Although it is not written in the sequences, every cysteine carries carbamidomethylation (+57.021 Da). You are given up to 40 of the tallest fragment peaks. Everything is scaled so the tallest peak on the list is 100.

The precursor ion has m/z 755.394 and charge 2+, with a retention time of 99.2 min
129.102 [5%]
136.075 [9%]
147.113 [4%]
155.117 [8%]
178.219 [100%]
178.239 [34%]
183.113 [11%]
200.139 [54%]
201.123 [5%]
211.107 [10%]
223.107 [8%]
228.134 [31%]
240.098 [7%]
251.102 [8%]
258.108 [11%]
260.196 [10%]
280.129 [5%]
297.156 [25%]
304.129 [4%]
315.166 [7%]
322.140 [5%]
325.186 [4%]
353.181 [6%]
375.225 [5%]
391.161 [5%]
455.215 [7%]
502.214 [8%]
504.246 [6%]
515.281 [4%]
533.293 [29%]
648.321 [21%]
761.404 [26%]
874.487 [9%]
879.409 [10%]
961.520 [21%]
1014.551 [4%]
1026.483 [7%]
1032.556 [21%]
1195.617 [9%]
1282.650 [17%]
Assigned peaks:
147.113: y(1) +K
260.196: y(2) +L
375.225: y(3) +D
533.293: y(5) +GT
648.321: y(6) +D
761.404: y(7) +I
874.487: y(8) +I
961.520: y(9) +S
1032.556: y(10) +A
1195.617: y(11) +Y
1282.650: y(12) +S
228.134: b(2) +NL
315.166: b(3) +S
129.102: y(1)-H2O
515.281: y(5)-H2O
1014.551: y(10)-H2O
211.107: b(2)-NH3
297.156: b(3)-H2O
200.139: a(2)
183.113: internal LS-H2O
201.123: internal LS
223.107: internal SY-CO
251.102: internal SY
304.129: internal SYA-H2O
322.140: internal SYA
136.075: imm Y
Top hit: NLSYASIIDGTDLK
Estimated probability: 99%
Lower-ranked matches: none in contention
Formula: C66H108N16O24
Precursor neutral mass: 1508.773 Da

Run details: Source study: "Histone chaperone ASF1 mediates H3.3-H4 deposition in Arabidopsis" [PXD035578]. Sample origin: Arabidopsis thaliana. Recorded for this sample: strain: Col-0; method: IP-MS, 140 min gradient, Orbitrap. The proteins were cleaved with trypsin. Acquired with HCD fragmentation.